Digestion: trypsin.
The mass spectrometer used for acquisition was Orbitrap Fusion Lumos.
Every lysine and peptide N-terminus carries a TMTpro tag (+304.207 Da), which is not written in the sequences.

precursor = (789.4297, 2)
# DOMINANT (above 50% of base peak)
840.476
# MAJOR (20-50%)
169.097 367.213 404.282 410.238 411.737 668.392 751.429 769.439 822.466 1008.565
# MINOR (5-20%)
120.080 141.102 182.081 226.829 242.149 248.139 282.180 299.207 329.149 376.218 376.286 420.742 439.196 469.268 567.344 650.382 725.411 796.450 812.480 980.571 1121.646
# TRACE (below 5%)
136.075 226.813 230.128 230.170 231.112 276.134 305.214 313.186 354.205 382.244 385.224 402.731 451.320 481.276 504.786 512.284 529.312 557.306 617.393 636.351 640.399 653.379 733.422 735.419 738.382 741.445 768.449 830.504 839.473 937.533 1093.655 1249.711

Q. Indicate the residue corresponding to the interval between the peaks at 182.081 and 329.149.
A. A difference of 147.068 is observed; it matches phenylalanine (F), residue mass 147.068.

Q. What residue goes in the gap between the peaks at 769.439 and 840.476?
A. With a residue mass of 71.037, alanine (A) matches the gap of 71.037.

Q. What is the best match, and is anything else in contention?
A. VYTTAPALQFY
Match confidence: 0.99

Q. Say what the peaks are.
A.
120.080  imm F
136.075  imm Y
141.102  int. AP-28
169.097  int. AP
182.081  y1
242.149  int. LQ
248.139  int. QF-28
276.134  int. QF
282.180  int. PAL
305.214  cleaved tag
313.186  int. ALQ
329.149  y2
376.286  a1
404.282  b1
410.238  int. PALQ
439.196  y3-18
557.306  int. PALQF
567.344  b2
640.399  a3
650.382  b3-18
668.392  b3
738.382  y6
741.445  a4
751.429  b4-18
769.439  b4
812.480  a5
822.466  b5-18
840.476  b5
937.533  b6
980.571  a7
1008.565  b7
1093.655  a8
1121.646  b8
1249.711  b9

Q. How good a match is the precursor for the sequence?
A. The error is -0.8 ppm, given a calculated m/z of 789.4304.

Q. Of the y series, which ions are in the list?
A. y1, y2 and y6.

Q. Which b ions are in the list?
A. b1, b2, b3, b4, b5, b6, b7, b8 and b9.

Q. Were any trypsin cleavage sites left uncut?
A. Zero missed sites.